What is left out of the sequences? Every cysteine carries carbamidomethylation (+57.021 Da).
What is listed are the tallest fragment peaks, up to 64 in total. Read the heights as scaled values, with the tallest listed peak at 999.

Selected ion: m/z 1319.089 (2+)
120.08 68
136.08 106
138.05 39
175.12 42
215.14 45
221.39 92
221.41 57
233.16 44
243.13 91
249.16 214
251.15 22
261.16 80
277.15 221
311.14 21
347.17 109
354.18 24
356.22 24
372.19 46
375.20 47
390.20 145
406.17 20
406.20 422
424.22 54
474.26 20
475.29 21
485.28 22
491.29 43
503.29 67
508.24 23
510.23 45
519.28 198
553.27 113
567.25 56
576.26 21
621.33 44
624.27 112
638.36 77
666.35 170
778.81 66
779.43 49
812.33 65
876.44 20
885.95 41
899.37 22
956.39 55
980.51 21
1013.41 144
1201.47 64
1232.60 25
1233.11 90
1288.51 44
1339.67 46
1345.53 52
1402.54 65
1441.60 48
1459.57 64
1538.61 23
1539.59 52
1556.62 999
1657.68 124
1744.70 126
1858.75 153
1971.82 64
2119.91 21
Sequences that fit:
* YIELFLNSTPGGGSGMGGSGMGGYGRD 99%
Elemental formula: C112H169N31O39S2 | Monoisotopic mass: 2636.1635 Da | Explained intensity: 84% | Organism: Homo sapiens | Neutral mass: 2636.163 Da | Residues whose order the peaks leave open: Y1-I2, G15-M16, G20-M21, G25-D27
Fragment matches:
120.08: F immonium
136.08: Y immonium
215.14: internal IE-CO
233.16: internal LF-CO
243.13: internal IE
249.16: a2
261.16: internal LF
277.15: b2
347.17: y3
356.22: internal IEL
372.19: internal ELF-H2O
375.20: internal FLN
390.20: internal ELF
406.20: b3
491.29: a4
503.29: internal IELF
510.23: y4
519.28: b4
567.25: y5
624.27: y6
638.36: a5
666.35: b5
778.81: y18++
779.43: b6
812.33: y8
876.44: b7-NH3
899.37: y9
956.39: y10
980.51: b8
1013.41: y11
1201.47: y13
1288.51: y14
1345.53: y15
1402.54: y16
1459.57: y17
1538.61: y18-H2O
1539.59: y18-NH3
1556.62: y18
1657.68: y19
1744.70: y20
1858.75: y21
1971.82: y22

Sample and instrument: This one is from Homo sapiens. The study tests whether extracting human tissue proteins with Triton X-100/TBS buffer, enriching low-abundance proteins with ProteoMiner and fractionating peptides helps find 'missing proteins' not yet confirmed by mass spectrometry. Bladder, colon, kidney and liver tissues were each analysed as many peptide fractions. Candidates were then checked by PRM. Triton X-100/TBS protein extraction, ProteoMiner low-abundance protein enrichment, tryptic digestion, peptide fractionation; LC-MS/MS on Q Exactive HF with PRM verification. The sample: material: bladder tissue; method: LC-MS/MS, Q Exactive HF. Fragmentation by HCD.